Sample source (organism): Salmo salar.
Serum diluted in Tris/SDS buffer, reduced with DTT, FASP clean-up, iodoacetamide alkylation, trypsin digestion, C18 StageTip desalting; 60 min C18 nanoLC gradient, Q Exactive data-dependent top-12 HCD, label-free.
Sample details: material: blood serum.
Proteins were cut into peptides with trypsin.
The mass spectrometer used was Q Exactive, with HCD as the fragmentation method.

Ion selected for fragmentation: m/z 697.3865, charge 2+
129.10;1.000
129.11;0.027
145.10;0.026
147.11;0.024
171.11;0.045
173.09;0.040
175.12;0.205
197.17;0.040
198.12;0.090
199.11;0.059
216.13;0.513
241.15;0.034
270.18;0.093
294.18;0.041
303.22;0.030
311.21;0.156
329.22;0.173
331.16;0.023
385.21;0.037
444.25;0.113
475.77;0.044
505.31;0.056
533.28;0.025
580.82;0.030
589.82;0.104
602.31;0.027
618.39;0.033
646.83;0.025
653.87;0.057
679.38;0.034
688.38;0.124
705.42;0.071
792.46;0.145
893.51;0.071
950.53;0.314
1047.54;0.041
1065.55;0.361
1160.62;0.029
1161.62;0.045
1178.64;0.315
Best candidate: SKLDGTSSLTTKR (prob. 99%)
Calculated monoisotopic mass: 1392.7573 Da | Explained intensity: 69% | Cleavages seen: 11 of 12 | Order taken from the database: none
Fragment assignments:
129.10;1.000 = n/a
129.11;0.027 = R immonium
145.10;0.026 = n/a
147.11;0.024 = n/a
171.11;0.045 = n/a
173.09;0.040 = n/a
175.12;0.205 = y1
197.17;0.040 = n/a
198.12;0.090 = b2-18
199.11;0.059 = b2-17
216.13;0.513 = b2
241.15;0.034 = n/a
270.18;0.093 = n/a
294.18;0.041 = n/a
303.22;0.030 = y2
311.21;0.156 = b3-18
329.22;0.173 = b3
331.16;0.023 = n/a
385.21;0.037 = n/a
444.25;0.113 = b4
475.77;0.044 = y9(2+)
505.31;0.056 = y4
533.28;0.025 = y10(2+)
580.82;0.030 = y11-18(2+)
589.82;0.104 = y11(2+)
602.31;0.027 = b6
618.39;0.033 = y5
646.83;0.025 = n/a
653.87;0.057 = y12(2+)
679.38;0.034 = n/a
688.38;0.124 = precursor-18(2+)
705.42;0.071 = y6
792.46;0.145 = y7
893.51;0.071 = y8
950.53;0.314 = y9
1047.54;0.041 = y10-18
1065.55;0.361 = y10
1160.62;0.029 = y11-18
1161.62;0.045 = y11-17
1178.64;0.315 = y11